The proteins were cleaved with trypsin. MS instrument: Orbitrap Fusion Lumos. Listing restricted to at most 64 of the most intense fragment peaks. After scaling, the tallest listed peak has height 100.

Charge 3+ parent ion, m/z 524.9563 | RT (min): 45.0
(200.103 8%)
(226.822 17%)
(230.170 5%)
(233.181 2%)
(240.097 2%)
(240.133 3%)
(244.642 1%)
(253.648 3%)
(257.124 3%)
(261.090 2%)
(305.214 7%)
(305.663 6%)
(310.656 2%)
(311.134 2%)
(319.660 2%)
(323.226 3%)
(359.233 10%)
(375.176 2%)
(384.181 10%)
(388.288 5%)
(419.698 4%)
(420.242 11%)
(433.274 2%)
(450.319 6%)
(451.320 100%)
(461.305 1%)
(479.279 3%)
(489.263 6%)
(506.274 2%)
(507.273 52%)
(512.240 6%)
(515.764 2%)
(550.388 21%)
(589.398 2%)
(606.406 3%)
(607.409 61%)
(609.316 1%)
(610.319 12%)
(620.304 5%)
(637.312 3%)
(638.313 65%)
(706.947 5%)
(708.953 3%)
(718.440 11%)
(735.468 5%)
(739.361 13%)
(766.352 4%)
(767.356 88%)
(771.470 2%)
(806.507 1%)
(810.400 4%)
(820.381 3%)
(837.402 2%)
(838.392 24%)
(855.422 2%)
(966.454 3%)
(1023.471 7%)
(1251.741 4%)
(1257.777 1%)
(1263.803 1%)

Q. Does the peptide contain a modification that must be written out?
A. Yes. The peptide carries the following: a TMTpro tag on the N-terminus and a TMTpro tag on K9.

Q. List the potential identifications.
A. [+304.2071]-DSMEAQGVK[+304.2071] (prob. 99%)

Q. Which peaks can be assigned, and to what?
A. 200.103 int. AQ; 257.124 int. AQG; 261.090 int. ME; 305.214 tag ion; 420.242 b1; 451.320 y1; 479.279 a2; 489.263 b2-H2O; 507.273 b2; 550.388 y2; 589.398 y3-H2O; 607.409 y3; 610.319 a3; 620.304 b3-H2O; 638.313 b3; 718.440 y4-NH3; 735.468 y4; 739.361 a4; 767.356 b4; 806.507 y5; 810.400 a5; 820.381 b5-H2O; 838.392 b5; 966.454 b6; 1023.471 b7